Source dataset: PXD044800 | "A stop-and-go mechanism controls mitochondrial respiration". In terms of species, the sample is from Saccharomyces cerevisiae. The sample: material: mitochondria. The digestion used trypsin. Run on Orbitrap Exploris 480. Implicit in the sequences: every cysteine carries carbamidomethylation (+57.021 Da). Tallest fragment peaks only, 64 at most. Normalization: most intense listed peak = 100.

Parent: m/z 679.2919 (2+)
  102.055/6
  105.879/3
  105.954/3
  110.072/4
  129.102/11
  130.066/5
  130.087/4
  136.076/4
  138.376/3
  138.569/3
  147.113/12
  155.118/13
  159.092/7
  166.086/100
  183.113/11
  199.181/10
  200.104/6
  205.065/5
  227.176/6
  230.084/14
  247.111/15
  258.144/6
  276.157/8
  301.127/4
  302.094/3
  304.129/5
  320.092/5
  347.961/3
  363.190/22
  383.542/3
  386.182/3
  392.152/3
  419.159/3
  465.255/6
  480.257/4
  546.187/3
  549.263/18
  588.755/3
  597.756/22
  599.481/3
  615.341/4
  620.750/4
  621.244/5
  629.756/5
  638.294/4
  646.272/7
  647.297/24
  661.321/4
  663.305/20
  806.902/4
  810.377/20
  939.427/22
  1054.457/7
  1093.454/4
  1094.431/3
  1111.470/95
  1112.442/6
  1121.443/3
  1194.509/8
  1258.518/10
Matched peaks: y1 at 147.113 | y2 at 276.157 | y3 at 363.190 | y4 at 549.263 | y5 at 663.305 | y6 at 810.377 | y7 at 939.427 | y8 at 1054.457 | y9 at 1111.470 | y10 at 1258.518 | y10^2+ at 629.756 | b2 at 247.111 | b3 at 304.129 | b4 at 419.159 | y1-18 at 129.102 | y1-17 at 130.087 | y2-18 at 258.144 | y5-17 at 646.272 | y9-18 at 1093.454 | y9-17 at 1094.431 | y10-64 at 1194.509 | y10-64^2+ at 597.756 | y10-18^2+ at 620.750 | y10-17^2+ at 621.244 | b2-64 at 183.113 | internal M(+15.99)G at 205.065 | internal NW at 301.127 | internal M(+15.99)GD at 320.092 | Imm-E at 102.055 | Imm-W at 159.092
First choice: VM(+15.99)GDEFNWSEK (99%)
Molecular formula: C59H84N14O21S; Monoisotopic mass: 1356.5656 Da; Intensity explained: 59%; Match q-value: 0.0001; Measured neutral mass: 1356.569 Da; Residues whose order the peaks leave open: none